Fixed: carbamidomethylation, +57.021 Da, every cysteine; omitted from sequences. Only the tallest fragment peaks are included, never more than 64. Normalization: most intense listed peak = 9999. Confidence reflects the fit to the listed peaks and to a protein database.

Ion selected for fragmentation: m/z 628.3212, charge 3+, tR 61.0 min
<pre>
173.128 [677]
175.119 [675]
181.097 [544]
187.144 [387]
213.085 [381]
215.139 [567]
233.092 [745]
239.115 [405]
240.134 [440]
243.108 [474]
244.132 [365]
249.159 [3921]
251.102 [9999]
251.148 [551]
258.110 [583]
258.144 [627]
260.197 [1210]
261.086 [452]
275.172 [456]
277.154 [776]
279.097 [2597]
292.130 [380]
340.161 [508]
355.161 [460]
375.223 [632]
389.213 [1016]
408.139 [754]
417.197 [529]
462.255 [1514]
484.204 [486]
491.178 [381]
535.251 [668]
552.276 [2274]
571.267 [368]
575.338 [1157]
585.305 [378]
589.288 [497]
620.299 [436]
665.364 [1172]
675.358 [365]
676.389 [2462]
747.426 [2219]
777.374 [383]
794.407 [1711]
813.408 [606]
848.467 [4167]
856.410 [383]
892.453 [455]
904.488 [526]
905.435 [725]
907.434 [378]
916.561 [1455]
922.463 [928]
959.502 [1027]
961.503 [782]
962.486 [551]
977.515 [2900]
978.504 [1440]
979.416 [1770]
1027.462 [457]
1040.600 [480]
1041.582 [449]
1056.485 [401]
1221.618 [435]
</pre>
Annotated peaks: 275.172 (y2 +QK), 389.213 (y3 +N), 552.276 (y4 +Y), 665.364 (y5 +I), 794.407 (y6 +E), 922.463 (y7 +Q), 1221.618 (y10 +DAL), 675.358 (y11^2 +K), 277.154 (b2 +LY), 777.374 (b6), 961.503 (b8 +AL), 258.144 (y2-NH3), 535.251 (y4-NH3), 905.435 (y7-NH3), 249.159 (a2)
Hits: {"LYQEKDALQEIYNQK": "99%"}
PTMs: none; Chemical formula: C84H131N21O28; Error: -2.9 ppm; Organism: Homo sapiens; Observed mass: 1881.942 Da; Order taken from the database: L1-Y2, Q3-E4, A7-L8, Q14-K15
Looks chimeric with: DYETATLSDIK/2 at m/z 628.30, with 260.197 (y2), 279.097 (b2), 375.223 (y3), 408.139 (b3), 462.255 (y4), 575.338 (y5), 676.389 (y6), 747.426 (y7), 977.515 (y9)

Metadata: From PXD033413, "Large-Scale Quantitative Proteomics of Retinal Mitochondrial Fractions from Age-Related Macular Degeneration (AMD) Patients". Sample: Homo sapiens. Experimental condition: material: retinal pigment epithelium, organelle-enriched fraction; clinical group: no AMD (Minnesota Grading System stage 1). Proteins were digested with trypsin. Spectra were acquired on Orbitrap Fusion Lumos.